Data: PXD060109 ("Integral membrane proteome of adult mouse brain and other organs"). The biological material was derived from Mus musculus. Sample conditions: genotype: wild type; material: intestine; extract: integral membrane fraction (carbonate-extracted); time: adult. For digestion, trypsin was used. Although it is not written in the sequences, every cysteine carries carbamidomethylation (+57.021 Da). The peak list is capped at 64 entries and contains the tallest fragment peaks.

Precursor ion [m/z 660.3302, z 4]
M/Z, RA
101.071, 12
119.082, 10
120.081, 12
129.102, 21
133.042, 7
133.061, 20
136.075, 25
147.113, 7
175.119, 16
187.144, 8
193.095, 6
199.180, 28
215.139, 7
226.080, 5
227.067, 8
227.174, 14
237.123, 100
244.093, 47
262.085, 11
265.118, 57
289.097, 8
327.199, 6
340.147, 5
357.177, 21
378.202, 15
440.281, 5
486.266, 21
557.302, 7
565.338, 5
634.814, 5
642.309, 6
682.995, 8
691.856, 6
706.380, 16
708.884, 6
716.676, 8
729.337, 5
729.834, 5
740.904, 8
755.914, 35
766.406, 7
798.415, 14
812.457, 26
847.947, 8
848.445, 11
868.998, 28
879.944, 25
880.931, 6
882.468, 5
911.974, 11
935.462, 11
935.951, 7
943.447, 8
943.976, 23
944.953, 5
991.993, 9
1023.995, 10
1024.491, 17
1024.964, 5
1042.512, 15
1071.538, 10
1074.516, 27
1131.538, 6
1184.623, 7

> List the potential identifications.
TYIITCQYDVLRDDGLM[Oxidation]YVKR, probability 0.99

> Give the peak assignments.
immonium Q = 101.071, immonium C(cam) = 133.042, immonium Y = 136.075, y1 = 175.119, a2 = 237.123, b2 = 265.118, b3 = 378.202, y4 = 565.338, y16^3 = 682.995, y17^3 = 716.676, y12^2 = 740.904, y13^2 = 798.415, y14-64^2 = 847.947, y14-64^2 M+1 = 848.445, y14^2 = 879.944, y15-64^2 = 911.974, y15-17^2 = 935.462, y15^2 = 943.976, y16-64^2 = 991.993, y16^2 = 1023.995, y16^2 M+1 = 1024.491, y17-64^2 = 1042.512, y17^2 = 1074.516
Likely co-fragmented peptide: DQLIVNLLKEEQAPQNK, 3+, precursor 660.70. Ions: y1 = 147.113, b2 = 244.093, b3 = 357.177, y4 = 486.266, y5 = 557.302, y8 = 943.447, y9 = 1071.538, y10 = 1184.623